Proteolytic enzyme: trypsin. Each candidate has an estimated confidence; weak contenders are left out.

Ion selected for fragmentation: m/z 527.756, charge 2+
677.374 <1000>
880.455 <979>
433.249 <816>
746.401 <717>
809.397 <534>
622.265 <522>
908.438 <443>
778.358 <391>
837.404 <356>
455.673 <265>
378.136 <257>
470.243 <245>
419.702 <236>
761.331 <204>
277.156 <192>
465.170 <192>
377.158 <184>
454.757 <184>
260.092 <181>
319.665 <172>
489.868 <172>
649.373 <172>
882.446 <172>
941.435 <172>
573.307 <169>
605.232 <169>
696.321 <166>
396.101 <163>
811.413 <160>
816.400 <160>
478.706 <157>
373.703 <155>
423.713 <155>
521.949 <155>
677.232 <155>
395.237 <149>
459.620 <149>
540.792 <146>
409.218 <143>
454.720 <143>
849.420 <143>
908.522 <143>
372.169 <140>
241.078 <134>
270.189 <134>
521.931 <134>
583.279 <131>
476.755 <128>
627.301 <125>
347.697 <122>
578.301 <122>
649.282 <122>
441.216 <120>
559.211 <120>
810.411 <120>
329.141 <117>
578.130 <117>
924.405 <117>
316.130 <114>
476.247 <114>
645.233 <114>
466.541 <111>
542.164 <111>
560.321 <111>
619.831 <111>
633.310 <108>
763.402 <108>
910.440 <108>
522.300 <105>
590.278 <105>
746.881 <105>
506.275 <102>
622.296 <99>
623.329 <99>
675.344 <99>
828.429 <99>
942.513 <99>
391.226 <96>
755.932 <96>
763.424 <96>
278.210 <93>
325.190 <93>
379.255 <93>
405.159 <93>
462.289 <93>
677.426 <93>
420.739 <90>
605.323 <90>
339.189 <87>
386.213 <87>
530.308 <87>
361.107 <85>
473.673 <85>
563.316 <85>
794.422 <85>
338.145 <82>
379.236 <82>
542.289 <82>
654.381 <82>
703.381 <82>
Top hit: LYRPFC(+57.02)AQ 0.99
Theoretical neutral mass: 1053.5066 Da
Bond coverage: 7 of 7
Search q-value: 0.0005
Residues the ladder does not order: none
Annotation:
m/z 622.27: y(5)+
m/z 778.36: y(6)+
m/z 941.44: y(7)+
m/z 277.16: b(2)+
m/z 433.25: b(3)+
m/z 530.31: b(4)+
m/z 677.37: b(5)+
m/z 339.19: b(5)++
m/z 837.40: b(6)+
m/z 908.44: b(7)+
m/z 454.72: b(7)++
m/z 605.23: y(5)-NH3+
m/z 761.33: y(6)-NH3+
m/z 924.41: y(7)-NH3+
m/z 405.16: internal PFC(+57.02)